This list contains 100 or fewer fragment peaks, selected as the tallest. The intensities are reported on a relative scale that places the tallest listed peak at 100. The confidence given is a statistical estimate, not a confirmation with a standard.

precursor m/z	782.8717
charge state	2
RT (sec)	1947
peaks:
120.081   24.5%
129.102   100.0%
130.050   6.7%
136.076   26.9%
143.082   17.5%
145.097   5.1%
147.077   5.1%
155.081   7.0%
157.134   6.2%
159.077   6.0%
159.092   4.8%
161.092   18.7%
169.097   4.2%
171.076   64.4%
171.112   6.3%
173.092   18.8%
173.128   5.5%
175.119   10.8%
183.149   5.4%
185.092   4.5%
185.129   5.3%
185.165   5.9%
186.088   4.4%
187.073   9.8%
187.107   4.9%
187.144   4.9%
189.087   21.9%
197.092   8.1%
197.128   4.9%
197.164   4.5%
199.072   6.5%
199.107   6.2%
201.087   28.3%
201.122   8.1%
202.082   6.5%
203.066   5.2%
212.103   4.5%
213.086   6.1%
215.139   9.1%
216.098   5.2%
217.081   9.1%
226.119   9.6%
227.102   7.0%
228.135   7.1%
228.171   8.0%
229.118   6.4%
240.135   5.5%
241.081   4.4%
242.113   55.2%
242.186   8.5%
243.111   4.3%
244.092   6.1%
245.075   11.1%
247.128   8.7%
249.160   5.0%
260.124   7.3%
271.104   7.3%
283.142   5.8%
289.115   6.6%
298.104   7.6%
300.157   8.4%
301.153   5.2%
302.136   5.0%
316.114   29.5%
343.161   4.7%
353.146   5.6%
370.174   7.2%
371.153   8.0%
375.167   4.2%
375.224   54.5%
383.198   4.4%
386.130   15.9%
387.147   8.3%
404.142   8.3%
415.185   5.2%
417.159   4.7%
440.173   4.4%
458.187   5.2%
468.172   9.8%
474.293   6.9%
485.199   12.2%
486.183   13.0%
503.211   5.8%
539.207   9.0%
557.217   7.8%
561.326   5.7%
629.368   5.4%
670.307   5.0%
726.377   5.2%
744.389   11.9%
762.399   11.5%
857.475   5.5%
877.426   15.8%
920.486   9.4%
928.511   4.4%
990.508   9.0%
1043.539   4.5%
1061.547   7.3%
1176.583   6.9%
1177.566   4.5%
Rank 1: STAEDALDSNSVKLD
P(correct): 99%
Close rivals: none close
Modifications: none; Monoisotopic mass: 1563.7264 Da; Error: +1.6 ppm; Cleavages seen: 11 of 14; Protein match: Glucose-6-phosphate 1-epimerase (AA0117_g11925, A0A177DI20); Position in protein: 121-135; Measured neutral mass: 1563.729 Da; Specificity: one end was not made by the enzyme
Annotation: a2 161.092 | b2-18 171.076 | b2 189.087 | y2-18 229.118 | b3-18 242.113 | y2 247.128 | b3 260.124 | internal SNS-18 271.104 | internal NSV-18 283.142 | internal SNS 289.115 | internal AED-18 298.104 | internal DAL 300.157 | internal NSV 301.153 | internal TAE 302.136 | internal AED 316.114 | b4-18 371.153 | y3 375.224 | internal DSNS 404.142 | internal DALD 415.185 | internal TAED 417.159 | y4 474.293 | b5-18 486.183 | b6-18 557.217 | y5 561.326 | b7-18 670.307 | y7-18 744.389 | y7 762.399 | y8 877.426 | y9 990.508 | y10-18 1043.539 | y10 1061.547 | y11 1176.583

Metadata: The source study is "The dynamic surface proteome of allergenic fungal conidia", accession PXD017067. The sample: organism: Alternaria alternata; material: resting conidia. Protease used: trypsin. The experiment used Q Exactive as its mass spectrometer.